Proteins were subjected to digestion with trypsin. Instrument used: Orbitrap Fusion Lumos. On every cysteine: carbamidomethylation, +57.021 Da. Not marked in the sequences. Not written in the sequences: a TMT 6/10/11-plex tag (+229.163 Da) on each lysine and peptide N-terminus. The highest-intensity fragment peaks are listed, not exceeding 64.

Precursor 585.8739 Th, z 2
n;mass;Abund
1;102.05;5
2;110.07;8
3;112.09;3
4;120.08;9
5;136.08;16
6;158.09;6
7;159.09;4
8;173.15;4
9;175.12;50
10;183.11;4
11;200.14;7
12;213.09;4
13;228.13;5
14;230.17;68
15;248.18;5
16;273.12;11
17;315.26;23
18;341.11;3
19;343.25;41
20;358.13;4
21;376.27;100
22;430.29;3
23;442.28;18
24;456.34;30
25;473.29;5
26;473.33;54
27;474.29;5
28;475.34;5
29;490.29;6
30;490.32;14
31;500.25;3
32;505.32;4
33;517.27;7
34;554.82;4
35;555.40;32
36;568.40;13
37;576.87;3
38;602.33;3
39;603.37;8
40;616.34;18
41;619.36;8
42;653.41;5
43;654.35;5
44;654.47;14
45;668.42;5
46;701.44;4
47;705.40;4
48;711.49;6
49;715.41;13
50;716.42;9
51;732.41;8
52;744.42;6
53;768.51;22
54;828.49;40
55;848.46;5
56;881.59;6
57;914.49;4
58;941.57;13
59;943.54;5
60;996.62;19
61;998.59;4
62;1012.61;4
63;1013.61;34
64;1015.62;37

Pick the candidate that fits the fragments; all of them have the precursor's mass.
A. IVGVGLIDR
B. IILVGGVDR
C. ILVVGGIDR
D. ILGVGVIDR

ILVVGGIDR, candidate C. How many b and y ions match? 6 for A, 8 for B, 13 for C and 8 for D.

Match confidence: 99%
Matched peaks: 112.09 immonium R-NH3, 158.09 y1-NH3, 175.12 y1, 228.13 GGI internal, 230.17 cleaved tag, 273.12 y2-NH3, 315.26 a1, 343.25 b1, 456.34 b2, 500.25 y5-NH3, 517.27 y5, 555.40 b3, 576.87 precursor-H2O++, 616.34 y6, 654.47 b4, 711.49 b5, 715.41 y7, 768.51 b6, 828.49 y8, 881.59 b7, 996.62 b8